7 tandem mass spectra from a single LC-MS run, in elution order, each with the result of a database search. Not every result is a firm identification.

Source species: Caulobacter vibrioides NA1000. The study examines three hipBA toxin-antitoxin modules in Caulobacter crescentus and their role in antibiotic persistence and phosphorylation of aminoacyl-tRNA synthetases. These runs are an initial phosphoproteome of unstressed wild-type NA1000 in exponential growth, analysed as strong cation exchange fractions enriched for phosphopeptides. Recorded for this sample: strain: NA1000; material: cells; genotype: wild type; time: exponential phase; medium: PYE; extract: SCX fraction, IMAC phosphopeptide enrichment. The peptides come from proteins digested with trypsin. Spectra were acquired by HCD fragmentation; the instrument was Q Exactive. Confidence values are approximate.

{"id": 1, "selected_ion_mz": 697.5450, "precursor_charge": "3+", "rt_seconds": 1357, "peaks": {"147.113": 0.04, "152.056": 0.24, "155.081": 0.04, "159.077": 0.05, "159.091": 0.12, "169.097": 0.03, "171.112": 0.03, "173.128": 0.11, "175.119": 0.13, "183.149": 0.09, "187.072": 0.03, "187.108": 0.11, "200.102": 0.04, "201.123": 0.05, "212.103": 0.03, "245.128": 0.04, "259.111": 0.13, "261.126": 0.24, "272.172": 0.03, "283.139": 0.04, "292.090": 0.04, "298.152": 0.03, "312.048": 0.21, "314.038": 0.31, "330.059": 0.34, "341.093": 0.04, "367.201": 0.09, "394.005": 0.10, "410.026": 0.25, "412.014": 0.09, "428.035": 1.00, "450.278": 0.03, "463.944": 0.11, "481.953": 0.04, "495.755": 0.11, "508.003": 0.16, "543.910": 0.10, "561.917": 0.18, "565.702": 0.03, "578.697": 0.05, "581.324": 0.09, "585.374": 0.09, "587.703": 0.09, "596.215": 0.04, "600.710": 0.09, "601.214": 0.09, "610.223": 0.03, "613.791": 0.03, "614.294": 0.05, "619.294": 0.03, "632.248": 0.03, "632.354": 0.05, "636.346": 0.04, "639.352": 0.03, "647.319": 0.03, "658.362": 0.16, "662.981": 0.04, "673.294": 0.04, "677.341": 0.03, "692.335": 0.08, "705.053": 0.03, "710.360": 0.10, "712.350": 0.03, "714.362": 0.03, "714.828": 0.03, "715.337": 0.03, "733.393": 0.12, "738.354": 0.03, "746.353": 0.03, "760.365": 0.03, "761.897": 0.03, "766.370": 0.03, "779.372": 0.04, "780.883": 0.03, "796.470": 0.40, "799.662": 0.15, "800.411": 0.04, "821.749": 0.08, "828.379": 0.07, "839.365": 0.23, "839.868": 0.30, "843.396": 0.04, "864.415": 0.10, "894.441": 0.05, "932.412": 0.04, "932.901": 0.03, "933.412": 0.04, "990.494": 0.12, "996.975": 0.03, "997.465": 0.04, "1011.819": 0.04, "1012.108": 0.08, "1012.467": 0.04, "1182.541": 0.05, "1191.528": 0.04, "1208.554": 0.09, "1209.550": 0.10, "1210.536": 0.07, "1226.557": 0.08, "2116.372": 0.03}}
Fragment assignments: nothing assigned
Top hit: unknown

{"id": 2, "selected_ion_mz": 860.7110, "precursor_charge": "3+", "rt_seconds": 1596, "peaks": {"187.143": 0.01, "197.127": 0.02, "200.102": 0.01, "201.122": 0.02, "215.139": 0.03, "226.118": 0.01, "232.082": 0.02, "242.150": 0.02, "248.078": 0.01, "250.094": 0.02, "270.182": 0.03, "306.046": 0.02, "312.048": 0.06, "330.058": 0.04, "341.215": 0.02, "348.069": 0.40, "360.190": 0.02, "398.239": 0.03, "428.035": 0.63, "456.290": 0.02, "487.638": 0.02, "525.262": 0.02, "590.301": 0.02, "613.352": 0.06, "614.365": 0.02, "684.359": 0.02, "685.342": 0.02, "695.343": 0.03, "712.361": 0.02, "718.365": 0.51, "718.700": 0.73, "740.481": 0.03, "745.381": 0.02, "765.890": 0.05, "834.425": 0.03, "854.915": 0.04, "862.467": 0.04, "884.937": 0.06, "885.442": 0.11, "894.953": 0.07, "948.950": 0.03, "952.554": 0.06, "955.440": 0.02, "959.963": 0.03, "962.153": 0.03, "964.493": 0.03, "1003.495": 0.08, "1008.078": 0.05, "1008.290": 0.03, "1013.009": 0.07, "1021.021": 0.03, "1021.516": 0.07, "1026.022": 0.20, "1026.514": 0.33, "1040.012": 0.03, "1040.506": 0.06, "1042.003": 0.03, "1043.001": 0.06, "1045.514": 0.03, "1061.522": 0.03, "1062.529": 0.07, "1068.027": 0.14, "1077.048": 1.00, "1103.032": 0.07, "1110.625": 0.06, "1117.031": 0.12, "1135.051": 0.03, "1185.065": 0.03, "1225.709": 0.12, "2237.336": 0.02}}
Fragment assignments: nothing assigned
Top hit: none found

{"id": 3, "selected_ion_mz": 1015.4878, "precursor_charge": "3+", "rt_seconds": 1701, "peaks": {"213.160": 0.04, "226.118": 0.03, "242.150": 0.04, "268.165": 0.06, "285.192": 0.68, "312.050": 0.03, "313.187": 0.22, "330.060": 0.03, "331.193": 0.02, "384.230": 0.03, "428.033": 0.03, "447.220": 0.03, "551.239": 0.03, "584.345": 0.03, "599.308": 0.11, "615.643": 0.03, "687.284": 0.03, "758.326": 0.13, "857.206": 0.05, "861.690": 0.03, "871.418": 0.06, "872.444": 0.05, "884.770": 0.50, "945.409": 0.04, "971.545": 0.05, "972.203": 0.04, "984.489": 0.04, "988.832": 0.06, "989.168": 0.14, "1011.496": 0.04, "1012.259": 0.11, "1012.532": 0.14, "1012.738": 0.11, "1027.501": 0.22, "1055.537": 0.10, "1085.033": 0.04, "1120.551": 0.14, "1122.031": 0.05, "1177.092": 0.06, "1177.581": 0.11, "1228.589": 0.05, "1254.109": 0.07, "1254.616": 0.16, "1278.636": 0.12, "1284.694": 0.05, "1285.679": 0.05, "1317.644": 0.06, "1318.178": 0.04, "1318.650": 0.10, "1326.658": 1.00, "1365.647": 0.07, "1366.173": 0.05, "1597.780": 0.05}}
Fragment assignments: 447.220 is y4 | 687.284 is y6 | 758.326 is y7 | 871.418 is y8 | 984.489 is y9 | 1055.537 is y10 | 1027.501 is y19++ | 1085.033 is y20++ | 1120.551 is y21++ | 1177.092 is y22++ | 313.187 is b4 | 1317.644 is y25-H3PO4++ | 1228.589 is b12-H2O | 1326.658 is b13-NH3 | 285.192 is a4 | 242.150 is int AGL | 268.165 is int GLP
Top hit: AAGLPT[Phospho]TLADVRPEPFSADALIAHCGQDK
Chance of being right: 0.50
Not ruled out: AAGLPTT[Phospho]LADVRPEPFSADALIAHCGQDK (0.40)
Protein match: 3-dehydroquinate synthase (aroB, B8H332) | Location: 303-331

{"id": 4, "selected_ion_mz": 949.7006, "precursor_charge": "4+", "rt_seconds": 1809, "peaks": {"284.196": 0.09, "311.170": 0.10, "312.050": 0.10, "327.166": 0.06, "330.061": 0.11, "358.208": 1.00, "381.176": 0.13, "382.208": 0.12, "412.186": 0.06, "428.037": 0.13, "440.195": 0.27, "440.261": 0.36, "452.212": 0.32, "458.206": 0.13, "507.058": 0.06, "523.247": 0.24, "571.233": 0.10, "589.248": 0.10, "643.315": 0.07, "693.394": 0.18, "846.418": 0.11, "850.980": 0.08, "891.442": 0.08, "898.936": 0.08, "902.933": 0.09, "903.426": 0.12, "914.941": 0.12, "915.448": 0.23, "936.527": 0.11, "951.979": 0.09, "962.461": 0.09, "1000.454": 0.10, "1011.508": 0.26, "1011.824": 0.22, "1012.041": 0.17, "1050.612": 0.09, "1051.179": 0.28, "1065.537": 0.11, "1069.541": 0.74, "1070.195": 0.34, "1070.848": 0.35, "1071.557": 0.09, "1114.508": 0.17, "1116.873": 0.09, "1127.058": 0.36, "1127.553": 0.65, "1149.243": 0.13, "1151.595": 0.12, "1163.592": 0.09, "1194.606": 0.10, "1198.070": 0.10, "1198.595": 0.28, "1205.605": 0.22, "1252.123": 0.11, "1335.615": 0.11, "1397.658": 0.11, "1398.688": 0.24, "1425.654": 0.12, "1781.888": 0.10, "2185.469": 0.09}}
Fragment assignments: 358.208 is y3 | 846.418 is y15++ | 914.941 is y16++ | 643.315 is y17+++ | 1069.541 is y19++ | 1194.606 is y21++ | 1398.688 is y24++ | 458.206 is b5 | 589.248 is b6 | 1070.848 is b30+++ | 440.195 is b5-H2O | 571.233 is b6-H2O | 327.166 is int GPTA | 915.448 is y16++ 13C
Top hit: MGPTAMGPGAEFFNSYPLVHTTGVFEGERELDPNK
Chance of being right: 0.90
Not ruled out: nothing close
Bond coverage: 10 of 34 | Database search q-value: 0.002 | Protein match: Alpha-glucosidase (CCNA_00831, A0A0H3C6E5) | Location: 607-641

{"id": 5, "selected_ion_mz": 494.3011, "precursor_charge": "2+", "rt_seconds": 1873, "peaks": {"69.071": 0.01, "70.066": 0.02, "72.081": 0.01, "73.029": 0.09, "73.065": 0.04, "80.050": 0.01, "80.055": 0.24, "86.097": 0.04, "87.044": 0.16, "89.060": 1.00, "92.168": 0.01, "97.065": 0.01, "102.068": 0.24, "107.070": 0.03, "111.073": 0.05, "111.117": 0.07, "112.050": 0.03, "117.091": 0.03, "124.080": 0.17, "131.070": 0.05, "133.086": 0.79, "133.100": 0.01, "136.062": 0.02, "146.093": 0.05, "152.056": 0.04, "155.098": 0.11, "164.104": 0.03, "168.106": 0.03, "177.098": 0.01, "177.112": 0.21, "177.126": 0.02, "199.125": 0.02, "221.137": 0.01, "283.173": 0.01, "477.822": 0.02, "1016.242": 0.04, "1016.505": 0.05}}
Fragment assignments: nothing assigned
Top hit: unidentified

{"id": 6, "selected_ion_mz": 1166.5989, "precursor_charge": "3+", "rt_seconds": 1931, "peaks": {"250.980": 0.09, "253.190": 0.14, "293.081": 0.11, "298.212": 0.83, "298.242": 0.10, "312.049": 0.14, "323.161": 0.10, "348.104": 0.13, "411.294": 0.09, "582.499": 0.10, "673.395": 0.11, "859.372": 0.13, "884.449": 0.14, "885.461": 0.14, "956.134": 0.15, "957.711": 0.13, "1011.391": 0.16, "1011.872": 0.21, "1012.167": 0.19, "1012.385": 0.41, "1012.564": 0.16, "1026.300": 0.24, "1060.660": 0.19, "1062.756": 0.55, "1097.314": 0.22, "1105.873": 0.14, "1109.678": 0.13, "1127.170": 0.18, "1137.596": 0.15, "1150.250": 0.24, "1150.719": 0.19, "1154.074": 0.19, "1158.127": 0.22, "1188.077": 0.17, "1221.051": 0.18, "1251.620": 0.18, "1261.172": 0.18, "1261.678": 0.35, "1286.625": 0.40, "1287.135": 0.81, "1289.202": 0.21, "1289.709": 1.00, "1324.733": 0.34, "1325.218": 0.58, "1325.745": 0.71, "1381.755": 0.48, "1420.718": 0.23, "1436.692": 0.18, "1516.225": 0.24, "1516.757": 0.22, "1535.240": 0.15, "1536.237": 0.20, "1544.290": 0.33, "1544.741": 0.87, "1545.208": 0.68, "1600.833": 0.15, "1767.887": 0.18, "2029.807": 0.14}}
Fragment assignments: 673.395 is y6 | 1420.718 is y13 | 1767.887 is y16 | 884.449 is y16++ | 1286.625 is y23++ | 1436.692 is y26++ | 298.212 is b3 | 411.294 is b4 | 1535.240 is y29-H2O++ | 1287.135 is y23++ 13C
Top hit: LAIIGGTNSVANDFQQTPLHMMSGPMILTNAVR
Chance of being right: 0.60
Not ruled out: nothing close

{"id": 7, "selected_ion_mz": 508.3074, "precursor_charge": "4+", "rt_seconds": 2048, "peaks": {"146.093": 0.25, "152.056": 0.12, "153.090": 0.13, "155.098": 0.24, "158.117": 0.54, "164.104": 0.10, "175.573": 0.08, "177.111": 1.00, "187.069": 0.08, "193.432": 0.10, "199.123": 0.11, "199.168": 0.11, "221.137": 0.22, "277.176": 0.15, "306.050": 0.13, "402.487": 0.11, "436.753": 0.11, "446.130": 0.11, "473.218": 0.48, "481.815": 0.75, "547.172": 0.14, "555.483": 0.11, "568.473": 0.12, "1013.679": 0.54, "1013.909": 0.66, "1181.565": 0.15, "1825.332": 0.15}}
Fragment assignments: nothing assigned
Top hit: no reliable match